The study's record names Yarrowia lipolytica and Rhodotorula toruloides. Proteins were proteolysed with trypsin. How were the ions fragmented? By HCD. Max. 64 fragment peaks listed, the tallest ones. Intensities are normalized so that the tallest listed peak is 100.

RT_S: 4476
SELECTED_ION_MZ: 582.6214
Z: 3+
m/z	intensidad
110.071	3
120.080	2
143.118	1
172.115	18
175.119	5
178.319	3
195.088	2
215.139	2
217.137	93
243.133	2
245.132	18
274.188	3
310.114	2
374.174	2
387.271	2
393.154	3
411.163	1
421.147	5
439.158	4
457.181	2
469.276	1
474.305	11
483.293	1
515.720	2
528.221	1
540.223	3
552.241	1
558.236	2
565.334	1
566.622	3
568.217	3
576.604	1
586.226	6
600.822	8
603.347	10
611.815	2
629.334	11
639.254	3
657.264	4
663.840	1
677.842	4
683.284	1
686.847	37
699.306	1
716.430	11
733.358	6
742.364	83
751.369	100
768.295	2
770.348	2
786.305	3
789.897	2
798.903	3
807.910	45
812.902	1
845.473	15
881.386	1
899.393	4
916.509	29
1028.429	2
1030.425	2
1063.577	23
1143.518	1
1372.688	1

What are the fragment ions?
110.071 = immonium H | 120.080 = immonium F | 175.119 = y1 | 195.088 = int GH | 215.139 = int IE-CO | 217.137 = a2 | 243.133 = int IE | 245.132 = b2 | 274.188 = y2 | 310.114 = int N[+0.9840]GH | 374.174 = b3 | 387.271 = y3 | 439.158 = int EN[+0.9840]GH | 457.181 = int N[+0.9840]GHF | 474.305 = y4 | 515.720 = b9^2+ | 600.822 = y10^2+ | 603.347 = y5 | 629.334 = y11^2+ | 677.842 = y12-H2O^2+ | 683.284 = b6 | 686.847 = y12^2+ | 716.430 = y6 | 742.364 = y13-H2O^2+ | 751.369 = y13^2+ | 798.903 = y14-H2O^2+ | 807.910 = y14^2+ | 845.473 = y7 | 916.509 = y8 | 1030.425 = b9 | 1063.577 = y9 | 1143.518 = b10 | 1372.688 = y12

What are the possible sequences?
MIEN[+0.9840]GHFAELESIVR
Estimated confidence: 99%
Close rivals: -